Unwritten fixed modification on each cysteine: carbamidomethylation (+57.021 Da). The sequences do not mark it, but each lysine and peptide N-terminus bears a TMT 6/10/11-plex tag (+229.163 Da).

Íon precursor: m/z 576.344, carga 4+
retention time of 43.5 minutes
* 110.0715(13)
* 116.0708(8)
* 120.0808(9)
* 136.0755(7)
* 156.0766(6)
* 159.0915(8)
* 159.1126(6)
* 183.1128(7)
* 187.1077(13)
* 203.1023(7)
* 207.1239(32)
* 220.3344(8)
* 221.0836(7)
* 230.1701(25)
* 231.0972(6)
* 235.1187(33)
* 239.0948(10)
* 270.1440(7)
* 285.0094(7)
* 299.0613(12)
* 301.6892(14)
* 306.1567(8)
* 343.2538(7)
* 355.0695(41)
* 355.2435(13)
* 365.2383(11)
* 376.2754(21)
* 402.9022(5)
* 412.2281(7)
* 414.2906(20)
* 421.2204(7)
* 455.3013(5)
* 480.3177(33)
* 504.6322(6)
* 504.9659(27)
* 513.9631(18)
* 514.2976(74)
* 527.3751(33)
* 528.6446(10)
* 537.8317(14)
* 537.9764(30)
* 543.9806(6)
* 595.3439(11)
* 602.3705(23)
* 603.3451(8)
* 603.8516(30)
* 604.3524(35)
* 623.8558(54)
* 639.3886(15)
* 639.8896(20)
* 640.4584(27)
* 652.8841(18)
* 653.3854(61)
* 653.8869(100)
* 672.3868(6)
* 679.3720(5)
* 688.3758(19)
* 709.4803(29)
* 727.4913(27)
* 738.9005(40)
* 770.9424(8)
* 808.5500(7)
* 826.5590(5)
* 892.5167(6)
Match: IALLSVTEGDDKPEK
Estimated probability: 99%
Theoretical neutral mass: 2301.3400 Da
Explained intensity: 35%
Cleavages seen: 13 of 14
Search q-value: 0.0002
From protein: Hydrogenase accessory protein HypB (hypB, A0A6P1ZDI0)
Position in protein: 135-149
Species: Oceanidesulfovibrio marinus
Peak labels:
* 110.0715(13) unknown
* 116.0708(8) unknown
* 120.0808(9) unknown
* 136.0755(7) unknown
* 156.0766(6) unknown
* 159.0915(8) unknown
* 159.1126(6) unknown
* 183.1128(7) unknown
* 187.1077(13) unknown
* 203.1023(7) unknown
* 207.1239(32) unknown
* 220.3344(8) unknown
* 221.0836(7) unknown
* 230.1701(25) whole tag
* 231.0972(6) unknown
* 235.1187(33) unknown
* 239.0948(10) unknown
* 270.1440(7) unknown
* 285.0094(7) unknown
* 299.0613(12) unknown
* 301.6892(14) y3^2
* 306.1567(8) unknown
* 343.2538(7) b1
* 355.0695(41) unknown
* 355.2435(13) unknown
* 365.2383(11) unknown
* 376.2754(21) y1
* 402.9022(5) unknown
* 412.2281(7) unknown
* 414.2906(20) b2
* 421.2204(7) unknown
* 455.3013(5) unknown
* 480.3177(33) y4^2
* 504.6322(6) unknown
* 504.9659(27) unknown
* 513.9631(18) unknown
* 514.2976(74) unknown
* 527.3751(33) b3
* 528.6446(10) unknown
* 537.8317(14) y5^2
* 537.9764(30) unknown
* 543.9806(6) unknown
* 595.3439(11) y6^2
* 602.3705(23) y3
* 603.3451(8) unknown
* 603.8516(30) unknown
* 604.3524(35) unknown
* 623.8558(54) y7^2
* 639.3886(15) unknown
* 639.8896(20) unknown
* 640.4584(27) b4
* 652.8841(18) unknown
* 653.3854(61) unknown
* 653.8869(100) unknown
* 672.3868(6) unknown
* 679.3720(5) y8-H2O^2
* 688.3758(19) y8^2
* 709.4803(29) b5-H2O
* 727.4913(27) b5
* 738.9005(40) y9^2
* 770.9424(8) unknown
* 808.5500(7) b6-H2O
* 826.5590(5) b6
* 892.5167(6) unknown

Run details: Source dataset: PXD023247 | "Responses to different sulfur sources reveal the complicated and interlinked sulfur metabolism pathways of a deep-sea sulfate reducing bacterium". Derived from Oceanidesulfovibrio marinus. Sample details: run type: fraction series; strain: CS1; material: cells. Protein cleavage by trypsin. Acquisition: HCD on Q Exactive Plus.